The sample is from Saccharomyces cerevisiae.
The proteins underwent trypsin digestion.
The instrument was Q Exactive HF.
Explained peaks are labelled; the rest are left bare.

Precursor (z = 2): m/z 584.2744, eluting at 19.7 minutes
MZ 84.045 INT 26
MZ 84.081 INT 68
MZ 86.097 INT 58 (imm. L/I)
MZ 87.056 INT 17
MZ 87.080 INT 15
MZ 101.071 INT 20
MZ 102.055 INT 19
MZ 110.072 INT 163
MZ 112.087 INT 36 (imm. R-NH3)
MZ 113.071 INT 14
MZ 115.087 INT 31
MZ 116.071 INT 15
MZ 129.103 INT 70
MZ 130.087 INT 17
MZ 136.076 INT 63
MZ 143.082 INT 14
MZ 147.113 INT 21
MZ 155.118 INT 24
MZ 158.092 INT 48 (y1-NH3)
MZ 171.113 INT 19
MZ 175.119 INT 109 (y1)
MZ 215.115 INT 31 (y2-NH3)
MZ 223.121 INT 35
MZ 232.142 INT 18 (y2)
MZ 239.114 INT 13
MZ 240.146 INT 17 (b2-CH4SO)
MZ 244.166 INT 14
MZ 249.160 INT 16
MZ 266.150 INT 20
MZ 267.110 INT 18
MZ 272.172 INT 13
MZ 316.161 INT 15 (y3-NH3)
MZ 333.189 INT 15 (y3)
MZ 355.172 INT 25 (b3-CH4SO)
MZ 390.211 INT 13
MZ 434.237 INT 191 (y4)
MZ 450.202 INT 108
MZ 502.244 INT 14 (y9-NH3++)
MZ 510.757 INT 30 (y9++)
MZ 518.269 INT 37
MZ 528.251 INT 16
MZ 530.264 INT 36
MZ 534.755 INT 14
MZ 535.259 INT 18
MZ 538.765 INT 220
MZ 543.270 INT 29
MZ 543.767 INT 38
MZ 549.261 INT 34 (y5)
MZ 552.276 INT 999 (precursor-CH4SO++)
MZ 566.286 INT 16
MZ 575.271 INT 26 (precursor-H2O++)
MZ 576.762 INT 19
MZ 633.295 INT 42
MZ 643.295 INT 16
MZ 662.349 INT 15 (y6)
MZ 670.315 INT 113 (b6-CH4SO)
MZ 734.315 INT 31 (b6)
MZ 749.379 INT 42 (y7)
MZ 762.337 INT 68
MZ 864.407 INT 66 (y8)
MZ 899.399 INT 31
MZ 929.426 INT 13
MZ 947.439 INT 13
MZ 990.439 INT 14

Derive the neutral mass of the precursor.
M = (m/z − 1.00728) × 2 = 1166.534 Da.

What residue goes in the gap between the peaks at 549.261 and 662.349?
gap=113.088; residue=leucine or isoleucine (L/I); residue mass=113.084

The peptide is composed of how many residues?
Number of residues: 10.

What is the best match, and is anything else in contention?
1. M(+15.99)RDSLDTTGR	0.99
Looks chimeric with: LGVHEDTQNR (2+), giving 171.11: b2, 518.27: y4, 633.30: y5, 762.34: y6, 899.40: y7